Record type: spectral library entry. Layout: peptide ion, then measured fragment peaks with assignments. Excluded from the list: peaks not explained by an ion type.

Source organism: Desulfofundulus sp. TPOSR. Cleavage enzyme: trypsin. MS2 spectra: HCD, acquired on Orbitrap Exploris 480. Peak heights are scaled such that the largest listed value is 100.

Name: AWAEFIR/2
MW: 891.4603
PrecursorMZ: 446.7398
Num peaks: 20
120.081 2 imm F
159.092 7 imm W
175.120 10 y1
201.088 2 internal AE
230.130 26 a2
233.167 1 internal FI-CO
258.125 17 b2
261.161 1 internal FI
271.179 4 y2-NH3
288.204 2 y2
329.165 1 b3
348.157 3 internal AEF
402.707 5 y6-NH3++
418.248 3 y3-NH3
435.273 10 y3
546.304 1 y4-H2O
564.316 16 y4
617.346 2 y5-H2O
635.354 100 y5
821.433 4 y6
Posterior probability: 99%